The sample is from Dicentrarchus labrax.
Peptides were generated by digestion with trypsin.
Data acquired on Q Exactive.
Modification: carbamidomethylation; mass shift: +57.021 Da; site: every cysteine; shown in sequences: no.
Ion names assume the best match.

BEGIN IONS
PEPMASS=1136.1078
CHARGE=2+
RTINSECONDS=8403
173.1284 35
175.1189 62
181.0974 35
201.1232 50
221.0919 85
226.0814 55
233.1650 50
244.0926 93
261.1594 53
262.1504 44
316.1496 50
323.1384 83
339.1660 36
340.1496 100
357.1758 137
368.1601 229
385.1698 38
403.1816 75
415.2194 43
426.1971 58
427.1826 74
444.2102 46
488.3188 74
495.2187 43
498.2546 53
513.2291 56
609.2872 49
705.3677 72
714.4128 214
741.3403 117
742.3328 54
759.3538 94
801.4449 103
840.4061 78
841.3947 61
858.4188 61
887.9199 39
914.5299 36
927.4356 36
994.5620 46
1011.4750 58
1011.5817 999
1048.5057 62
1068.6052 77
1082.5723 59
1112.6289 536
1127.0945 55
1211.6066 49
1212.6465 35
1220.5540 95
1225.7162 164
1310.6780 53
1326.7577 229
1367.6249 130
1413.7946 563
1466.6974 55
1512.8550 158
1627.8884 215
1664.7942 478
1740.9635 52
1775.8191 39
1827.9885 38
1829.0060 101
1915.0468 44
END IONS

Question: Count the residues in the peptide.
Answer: 21 residues in total.

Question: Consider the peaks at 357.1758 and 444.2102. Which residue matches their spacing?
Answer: Spacing 87.0344 -> serine (S), residue mass 87.0320.

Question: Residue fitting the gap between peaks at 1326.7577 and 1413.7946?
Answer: Delta = 87.0369; match: serine (S) (residue mass 87.0320).

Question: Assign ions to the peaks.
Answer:
| m/z | ion |
|---|---|
| 173.1284 | LS-CO internal |
| 175.1189 | y1+ |
| 201.1232 | LS internal |
| 226.0814 | b2-H2O+ |
| 244.0926 | b2+ |
| 262.1504 | y2+ |
| 316.1496 | DLS internal |
| 339.1660 | b3-H2O+ |
| 340.1496 | b3-NH3+ |
| 357.1758 | b3+ |
| 403.1816 | DLSS internal |
| 415.2194 | SLDV internal |
| 426.1971 | b4-H2O+ |
| 427.1826 | b4-NH3+ |
| 444.2102 | b4+ |
| 488.3188 | y4+ |
| 513.2291 | b5-H2O+ |
| 714.4128 | y6+ |
| 741.3403 | b7-H2O+ |
| 759.3538 | b7+ |
| 801.4449 | y7+ |
| 840.4061 | b8-H2O+ |
| 841.3947 | b8-NH3+ |
| 858.4188 | b8+ |
| 914.5299 | y8+ |
| 927.4356 | b9-H2O+ |
| 994.5620 | y9-NH3+ |
| 1011.5817 | y9+ |
| 1112.6289 | y10+ |
| 1127.0945 | precursor-H2O++ |
| 1225.7162 | y11+ |
| 1326.7577 | y12+ |
| 1413.7946 | y13+ |
| 1512.8550 | y14+ |
| 1627.8884 | y15+ |
| 1740.9635 | y16+ |
| 1827.9885 | y17+ |
| 1915.0468 | y18+ |

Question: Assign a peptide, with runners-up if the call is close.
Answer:
1. QDLSSLDVSTLTPLSPEIISR [near certain]

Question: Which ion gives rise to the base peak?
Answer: Assignment for m/z 1011.5817: y9+, i.e. the last 9 residues (PLSPEIISR), charge 1+.